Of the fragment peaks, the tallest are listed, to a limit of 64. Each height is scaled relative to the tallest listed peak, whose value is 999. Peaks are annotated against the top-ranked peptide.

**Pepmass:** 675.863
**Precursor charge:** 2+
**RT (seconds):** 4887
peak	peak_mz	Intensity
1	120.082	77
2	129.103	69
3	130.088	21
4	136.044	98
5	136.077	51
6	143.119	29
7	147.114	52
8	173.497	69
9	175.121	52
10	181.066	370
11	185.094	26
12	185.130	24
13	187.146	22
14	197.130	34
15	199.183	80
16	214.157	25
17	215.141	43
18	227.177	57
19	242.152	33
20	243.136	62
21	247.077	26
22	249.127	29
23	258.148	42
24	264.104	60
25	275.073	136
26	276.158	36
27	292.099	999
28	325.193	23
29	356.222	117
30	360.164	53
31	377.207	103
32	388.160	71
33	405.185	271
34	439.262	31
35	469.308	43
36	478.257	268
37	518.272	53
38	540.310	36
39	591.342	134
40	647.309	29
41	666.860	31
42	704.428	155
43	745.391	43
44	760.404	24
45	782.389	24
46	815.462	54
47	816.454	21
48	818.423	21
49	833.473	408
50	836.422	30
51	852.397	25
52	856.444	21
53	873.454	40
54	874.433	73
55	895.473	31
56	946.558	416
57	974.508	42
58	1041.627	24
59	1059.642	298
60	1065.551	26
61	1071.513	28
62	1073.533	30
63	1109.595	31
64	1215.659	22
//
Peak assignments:
mz,ion
129.103,y1-H2O
130.088,y1-NH3
136.044,a1
147.114,y1
187.146,internal IT-CO
197.130,internal IT-H2O
199.183,internal LL-CO
214.157,internal QL-CO
215.141,internal IT
227.177,internal LL
242.152,internal QL
243.136,internal LE
258.148,y2-H2O
264.104,a2
275.073,b2-NH3
276.158,y2
292.099,b2
356.222,internal LLE
377.207,y3
388.160,b3-NH3
405.185,b3
469.308,internal LLEI
478.257,y4
518.272,b4
591.342,y5
647.309,b5
666.860,precursor-H2O^2+
704.428,y6
760.404,b6
815.462,y7-H2O
816.454,y7-NH3
833.473,y7
946.558,y8
1041.627,y9-H2O
1059.642,y9
Best match: M(diox)QLLEIITTEK - probable
PTMs: dioxidation on M1 | Monoisotopic mass: 1349.7112 Da | Share of listed intensity explained: 76% | Cleavages seen: 9 of 10 | Residues whose order the peaks leave open: M1-Q2

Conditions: Derived from Sus scrofa. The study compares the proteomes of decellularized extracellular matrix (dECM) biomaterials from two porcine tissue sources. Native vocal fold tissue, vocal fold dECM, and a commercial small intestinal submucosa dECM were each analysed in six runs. Vocal fold dECM made by NaCl lysis, nuclease and isopropanol washes, then cryomilling. Lysates run as a single stacking gel band, reduced with DTT, alkylated with iodoacetic acid, trypsin digested. Nano-LC C18 3 h gradient, Orbitrap Fusion, HCD top speed. Recorded for this sample: material: small intestinal submucosa; treatment: decellularized (commercial). Digestion: trypsin. Data were collected on Orbitrap Fusion.